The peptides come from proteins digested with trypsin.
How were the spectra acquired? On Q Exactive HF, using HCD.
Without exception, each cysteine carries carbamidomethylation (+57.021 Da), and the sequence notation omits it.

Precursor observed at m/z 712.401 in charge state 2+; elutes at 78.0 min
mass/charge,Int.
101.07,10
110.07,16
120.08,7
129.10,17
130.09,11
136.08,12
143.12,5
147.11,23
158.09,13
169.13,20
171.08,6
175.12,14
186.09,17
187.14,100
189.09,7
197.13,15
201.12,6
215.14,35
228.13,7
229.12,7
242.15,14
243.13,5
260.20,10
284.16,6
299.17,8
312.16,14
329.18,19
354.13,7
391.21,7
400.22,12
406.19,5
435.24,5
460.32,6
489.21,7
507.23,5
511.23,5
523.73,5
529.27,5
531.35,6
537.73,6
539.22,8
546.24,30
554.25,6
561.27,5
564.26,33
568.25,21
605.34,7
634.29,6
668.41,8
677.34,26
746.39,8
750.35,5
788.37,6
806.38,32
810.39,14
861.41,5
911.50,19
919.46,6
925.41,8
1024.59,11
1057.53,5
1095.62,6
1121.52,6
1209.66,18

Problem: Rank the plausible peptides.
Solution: TINAINEHASILK - 0.99

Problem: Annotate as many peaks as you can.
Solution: Imm-H 110.07 | y1-H2O 129.10 | y1-NH3 130.09 | y1 147.11 | int NA-CO 158.09 | int NA 186.09 | a2 187.14 | b2-H2O 197.13 | int SI 201.12 | b2 215.14 | int IN 228.13 | y2 260.20 | int INA 299.17 | b3-NH3 312.16 | b3 329.18 | b4 400.22 | y4 460.32 | y5 531.35 | y11++ 605.34 | y6 668.41 | y8 911.50 | y9 1024.59 | y10 1095.62 | y11 1209.66

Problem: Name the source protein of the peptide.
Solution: MICOS complex subunit MIC60-1 (immt-1, Q22505, Caenorhabditis elegans), residues 188 to 200.

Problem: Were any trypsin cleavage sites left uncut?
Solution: Zero.

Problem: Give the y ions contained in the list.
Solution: y1, y2, y4, y5, y6, y8, y9, y10 and y11.